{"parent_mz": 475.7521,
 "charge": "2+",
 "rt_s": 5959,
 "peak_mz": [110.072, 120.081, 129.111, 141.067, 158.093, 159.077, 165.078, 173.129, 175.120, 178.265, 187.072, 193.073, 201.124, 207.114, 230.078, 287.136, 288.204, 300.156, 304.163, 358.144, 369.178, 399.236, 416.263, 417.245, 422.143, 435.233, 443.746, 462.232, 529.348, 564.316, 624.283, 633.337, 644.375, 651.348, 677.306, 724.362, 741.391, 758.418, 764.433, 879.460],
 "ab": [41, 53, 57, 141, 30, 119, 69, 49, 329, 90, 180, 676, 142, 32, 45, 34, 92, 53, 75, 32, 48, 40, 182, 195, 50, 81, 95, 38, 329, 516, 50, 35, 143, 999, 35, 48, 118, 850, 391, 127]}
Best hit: ADLSFIER (confidence 0.99)
Modified residues: none
Chemical formula: C42H67N11O14
Intensity explained: 51%
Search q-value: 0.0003
Source protein: Plasmid partitioning protein RepBb (repBb, Q2K287)
Protein positions: 168-175
Observed mass: 949.490 Da
Order taken from the database: none
Fragment annotation:
ion	m/z
immonium F	120.081
y1-NH3	158.093
a2	159.077
LS-CO internal	173.129
y1	175.120
b2	187.072
LS internal	201.124
y2-NH3	287.136
b3	300.156
y2	304.163
b4-H2O	369.178
y3-H2O	399.236
y3	417.245
y4	564.316
y5-H2O	633.337
y5	651.348
y6	764.433
y7	879.460

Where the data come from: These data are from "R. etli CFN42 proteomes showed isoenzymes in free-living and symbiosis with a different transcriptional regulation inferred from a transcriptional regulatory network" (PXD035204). The sample was obtained from Rhizobium etli CFN 42. Experimental condition: strain: CFN42; material: bacteroids from root nodules; setting: symbiosis with Phaseolus vulgaris; time: 18 days post-inoculation. Protease: trypsin. The peptide ions were fragmented by HCD; the mass spectrometer was LTQ.